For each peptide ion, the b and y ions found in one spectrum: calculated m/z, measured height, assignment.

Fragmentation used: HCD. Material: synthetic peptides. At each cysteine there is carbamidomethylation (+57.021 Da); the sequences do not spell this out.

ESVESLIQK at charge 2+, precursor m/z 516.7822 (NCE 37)
147.113 37 [y1]; 217.082 34 [b2];
251.173 1 [y4++]; 275.171 87 [y2];
316.150 15 [b3]; 388.255 65 [y3];
408.745 2 [y7++]; 501.340 27 [y4];
588.372 100 [y5]; 717.414 94 [y6];
816.483 20 [y7]; 903.515 6 [y8]

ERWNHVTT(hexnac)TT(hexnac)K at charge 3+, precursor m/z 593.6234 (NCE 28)
147.113 12 [y1]; 286.151 9 [b2];
362.170 100 [b5++]; 411.704 57 [b6++];
462.228 15 [b7++]; 472.230 2 [b3];
586.273 25 [b4]; 614.291 12 [b8++];
723.332 68 [b5]; 822.401 33 [b6];
923.448 12 [b7]; 957.462 17 [y5];
1227.575 7 [b8]

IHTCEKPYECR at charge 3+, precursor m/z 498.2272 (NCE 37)
175.119 7 [y1]; 251.150 36 [b2];
335.150 26 [y2]; 352.198 5 [b3];
362.658 20 [y5++]; 426.705 4 [y6++];
464.192 18 [y3]; 512.229 1 [b4];
571.242 7 [y8++]; 621.766 8 [y9++];
627.255 37 [y4]; 641.271 2 [b5];
690.295 3 [y10++]; 724.308 100 [y5];
852.403 10 [y6]; 981.446 7 [y7];
1141.476 2 [y8]; 1242.524 1 [y9]